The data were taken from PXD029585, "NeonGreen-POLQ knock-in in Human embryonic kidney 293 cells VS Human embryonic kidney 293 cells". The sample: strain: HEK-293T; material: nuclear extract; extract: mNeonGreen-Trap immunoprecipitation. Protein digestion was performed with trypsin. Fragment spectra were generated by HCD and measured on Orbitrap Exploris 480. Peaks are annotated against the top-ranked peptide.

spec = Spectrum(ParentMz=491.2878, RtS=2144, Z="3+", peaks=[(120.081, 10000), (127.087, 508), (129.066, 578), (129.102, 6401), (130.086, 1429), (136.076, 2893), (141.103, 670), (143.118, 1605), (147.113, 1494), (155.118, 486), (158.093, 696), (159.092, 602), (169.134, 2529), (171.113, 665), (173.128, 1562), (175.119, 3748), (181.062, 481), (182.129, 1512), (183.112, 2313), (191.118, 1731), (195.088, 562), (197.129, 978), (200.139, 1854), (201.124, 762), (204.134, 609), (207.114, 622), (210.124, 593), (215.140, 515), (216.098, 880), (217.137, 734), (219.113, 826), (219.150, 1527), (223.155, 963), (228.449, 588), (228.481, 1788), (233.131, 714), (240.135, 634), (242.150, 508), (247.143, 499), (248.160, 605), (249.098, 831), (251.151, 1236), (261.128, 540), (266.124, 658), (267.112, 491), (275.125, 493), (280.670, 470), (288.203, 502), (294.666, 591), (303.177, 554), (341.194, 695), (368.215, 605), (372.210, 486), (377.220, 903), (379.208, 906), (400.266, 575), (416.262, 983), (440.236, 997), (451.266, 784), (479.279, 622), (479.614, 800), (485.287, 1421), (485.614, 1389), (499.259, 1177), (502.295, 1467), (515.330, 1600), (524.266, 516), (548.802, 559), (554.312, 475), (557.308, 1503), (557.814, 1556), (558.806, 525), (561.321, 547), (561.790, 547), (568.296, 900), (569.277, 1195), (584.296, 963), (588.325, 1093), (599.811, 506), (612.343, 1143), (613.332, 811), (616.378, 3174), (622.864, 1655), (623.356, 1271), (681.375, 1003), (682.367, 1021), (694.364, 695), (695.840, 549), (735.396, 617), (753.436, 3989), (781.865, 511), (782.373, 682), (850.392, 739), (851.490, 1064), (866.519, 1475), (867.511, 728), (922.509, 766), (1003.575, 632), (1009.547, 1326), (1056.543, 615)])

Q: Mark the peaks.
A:
| m/z | ion |
|---|---|
| 158.093 | y1-NH3 |
| 175.119 | y1 |
| 200.139 | a2 |
| 210.124 | b2-H2O |
| 288.203 | y2 |
| 294.666 | b5-H2O 2+ |
| 368.215 | y6-H2O 2+ |
| 377.220 | y6 2+ |
| 379.208 | int(LQH) |
| 416.262 | y3 |
| 451.266 | b4-H2O |
| 485.287 | parent-H2O 3+ |
| 485.614 | parent-NH3 3+ |
| 502.295 | y8 2+ |
| 515.330 | y4 |
| 557.814 | y9-NH3 2+ |
| 588.325 | b5-H2O |
| 616.378 | y5 |
| 622.864 | y10 2+ |
| 753.436 | y6 |
| 866.519 | y7 |
| 1003.575 | y8 |

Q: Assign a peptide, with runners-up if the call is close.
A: QVLQHLHTVQLR (firm)
Looks chimeric with: VFSQSAGLIQHQR, charge 3, m/z 490.93; its peaks: b2 247.143, y2 303.177, y3 440.236, y4 568.296, y5 681.375, y7 851.490, y9 1009.547